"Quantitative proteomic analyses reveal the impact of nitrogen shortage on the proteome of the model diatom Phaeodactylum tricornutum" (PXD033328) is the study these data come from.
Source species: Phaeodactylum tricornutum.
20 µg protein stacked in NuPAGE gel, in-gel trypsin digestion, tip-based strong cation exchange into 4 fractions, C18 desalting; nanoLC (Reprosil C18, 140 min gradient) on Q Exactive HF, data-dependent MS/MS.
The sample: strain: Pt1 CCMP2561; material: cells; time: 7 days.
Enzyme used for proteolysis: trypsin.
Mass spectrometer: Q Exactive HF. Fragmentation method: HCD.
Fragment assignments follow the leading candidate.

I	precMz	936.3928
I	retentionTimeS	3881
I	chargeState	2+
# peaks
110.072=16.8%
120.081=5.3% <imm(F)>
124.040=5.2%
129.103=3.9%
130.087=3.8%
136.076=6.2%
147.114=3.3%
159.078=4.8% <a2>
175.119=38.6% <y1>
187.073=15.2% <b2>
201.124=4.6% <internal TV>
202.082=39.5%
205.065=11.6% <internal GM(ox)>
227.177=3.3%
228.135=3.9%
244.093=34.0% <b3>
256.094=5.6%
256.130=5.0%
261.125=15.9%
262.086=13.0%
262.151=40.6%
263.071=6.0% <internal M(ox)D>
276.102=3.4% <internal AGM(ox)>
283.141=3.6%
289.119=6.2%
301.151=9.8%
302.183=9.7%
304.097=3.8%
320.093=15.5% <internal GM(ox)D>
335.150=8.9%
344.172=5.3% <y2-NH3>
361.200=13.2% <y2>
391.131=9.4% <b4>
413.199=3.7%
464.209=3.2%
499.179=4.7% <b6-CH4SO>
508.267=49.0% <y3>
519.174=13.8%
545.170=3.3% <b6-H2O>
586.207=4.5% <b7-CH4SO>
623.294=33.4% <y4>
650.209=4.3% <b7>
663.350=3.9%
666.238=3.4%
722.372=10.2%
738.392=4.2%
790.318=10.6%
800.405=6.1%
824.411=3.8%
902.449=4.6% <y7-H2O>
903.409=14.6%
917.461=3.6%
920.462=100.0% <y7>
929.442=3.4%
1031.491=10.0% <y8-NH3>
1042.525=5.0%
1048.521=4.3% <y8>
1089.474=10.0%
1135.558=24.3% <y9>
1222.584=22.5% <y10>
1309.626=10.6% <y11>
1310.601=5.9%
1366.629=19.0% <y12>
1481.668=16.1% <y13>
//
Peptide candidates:
1. DAGM(ox)DGSSSQPTVDFWR (prob. 99%)
Modifications: oxidation on M4
Elemental formula: C78H114N22O30S
Error: -4.3 ppm
Explained intensity: 60%
Cleavages seen: 13 of 16
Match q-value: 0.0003
Protein's organism: Phaeodactylum tricornutum
Precursor neutral mass: 1870.771 Da